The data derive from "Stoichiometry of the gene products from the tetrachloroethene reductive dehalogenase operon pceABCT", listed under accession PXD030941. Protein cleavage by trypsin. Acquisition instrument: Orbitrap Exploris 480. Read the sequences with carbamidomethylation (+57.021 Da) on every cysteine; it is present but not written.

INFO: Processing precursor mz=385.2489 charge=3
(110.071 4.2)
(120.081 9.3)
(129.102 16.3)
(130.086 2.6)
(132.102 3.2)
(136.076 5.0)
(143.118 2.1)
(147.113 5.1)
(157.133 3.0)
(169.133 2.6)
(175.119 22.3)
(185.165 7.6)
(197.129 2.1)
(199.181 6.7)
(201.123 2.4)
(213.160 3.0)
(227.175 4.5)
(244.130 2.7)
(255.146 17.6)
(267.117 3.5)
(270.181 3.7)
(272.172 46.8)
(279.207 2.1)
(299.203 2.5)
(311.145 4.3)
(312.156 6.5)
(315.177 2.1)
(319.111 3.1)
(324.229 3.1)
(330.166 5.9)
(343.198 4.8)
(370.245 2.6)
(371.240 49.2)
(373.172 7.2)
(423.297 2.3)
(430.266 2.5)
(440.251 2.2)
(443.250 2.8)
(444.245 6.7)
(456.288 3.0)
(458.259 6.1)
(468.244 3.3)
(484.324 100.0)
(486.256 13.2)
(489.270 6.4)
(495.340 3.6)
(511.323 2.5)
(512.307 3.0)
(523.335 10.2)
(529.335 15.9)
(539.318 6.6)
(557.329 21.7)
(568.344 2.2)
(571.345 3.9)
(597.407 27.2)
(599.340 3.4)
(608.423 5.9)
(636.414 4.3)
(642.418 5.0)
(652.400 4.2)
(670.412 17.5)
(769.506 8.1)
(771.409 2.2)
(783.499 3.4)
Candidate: VKDTLLIVPR (confidence 99%)
Mods: none | Elemental formula: C53H96N14O14 | Mass error: +1.6 ppm | Intensity explained: 71% | Bonds covered: 7 of 9 | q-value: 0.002 | Precursor neutral mass: 1152.725 Da | Residues the ladder does not order: V1-D3
Ion assignments:
(110.071 4.2) = none
(120.081 9.3) = none
(129.102 16.3) = none
(130.086 2.6) = none
(132.102 3.2) = none
(136.076 5.0) = none
(143.118 2.1) = none
(147.113 5.1) = none
(157.133 3.0) = none
(169.133 2.6) = internal VP-CO
(175.119 22.3) = y(1)
(185.165 7.6) = internal IV-CO
(197.129 2.1) = internal VP
(199.181 6.7) = internal LL-CO
(201.123 2.4) = none
(213.160 3.0) = internal IV
(227.175 4.5) = internal LL
(244.130 2.7) = internal KD
(255.146 17.6) = y(2)-NH3
(267.117 3.5) = none
(270.181 3.7) = none
(272.172 46.8) = y(2)
(279.207 2.1) = none
(299.203 2.5) = none
(311.145 4.3) = none
(312.156 6.5) = internal DTL-H2O
(315.177 2.1) = none
(319.111 3.1) = none
(324.229 3.1) = none
(330.166 5.9) = internal DTL
(343.198 4.8) = b(3)
(370.245 2.6) = none
(371.240 49.2) = y(3)
(373.172 7.2) = none
(423.297 2.3) = internal LIVP
(430.266 2.5) = none
(440.251 2.2) = none
(443.250 2.8) = internal DTLL
(444.245 6.7) = b(4)
(456.288 3.0) = none
(458.259 6.1) = internal KDTL
(468.244 3.3) = none
(484.324 100.0) = y(4)
(486.256 13.2) = none
(489.270 6.4) = none
(495.340 3.6) = none
(511.323 2.5) = none
(512.307 3.0) = none
(523.335 10.2) = none
(529.335 15.9) = a(5)
(539.318 6.6) = b(5)-H2O
(557.329 21.7) = b(5)
(568.344 2.2) = none
(571.345 3.9) = none
(597.407 27.2) = y(5)
(599.340 3.4) = none
(608.423 5.9) = none
(636.414 4.3) = none
(642.418 5.0) = a(6)
(652.400 4.2) = b(6)-H2O
(670.412 17.5) = b(6)
(769.506 8.1) = none
(771.409 2.2) = none
(783.499 3.4) = b(7)